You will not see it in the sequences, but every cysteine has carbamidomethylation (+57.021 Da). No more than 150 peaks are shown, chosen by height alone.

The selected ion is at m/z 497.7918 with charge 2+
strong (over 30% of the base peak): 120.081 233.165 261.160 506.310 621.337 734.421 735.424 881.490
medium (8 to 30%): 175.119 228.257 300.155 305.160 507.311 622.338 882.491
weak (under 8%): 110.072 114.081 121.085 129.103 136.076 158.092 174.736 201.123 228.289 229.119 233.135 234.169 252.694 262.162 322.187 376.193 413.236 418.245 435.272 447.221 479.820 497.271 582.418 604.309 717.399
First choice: IFLDALFR
Match confidence: near certain
PTMs: none
Monoisotopic mass: 993.5648 Da
Mass error: +4.3 ppm
Share of listed intensity explained: 92%
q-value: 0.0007
Observed mass: 993.569 Da
Ions assigned: 734.421 is y6, 233.165 is a2, 120.081 is imm(F), 506.310 is y4, 881.490 is y7, 621.337 is y5, 735.424 is y6 13C, 261.160 is b2, 882.491 is y7 13C, 175.119 is y1, 622.338 is y5 13C, 305.160 is y2-NH3, 507.311 is y4 13C, 300.155 is internal-LDA, 234.169 is a2 13C, 322.187 is y2, 121.085 is imm(F) 13C, 435.272 is y3, 717.399 is y6-NH3, 447.221 is internal-FLDA, 229.119 is internal-LD, 604.309 is y5-NH3, 262.162 is b2 13C, 418.245 is y3-NH3, 158.092 is y1-NH3, 201.123 is internal-LD-CO

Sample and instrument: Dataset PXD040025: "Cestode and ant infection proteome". Sample source (organism): Temnothorax nylanderi. Proteins were cut into peptides with trypsin. MS/MS on Q Exactive HF, fragmentation by HCD.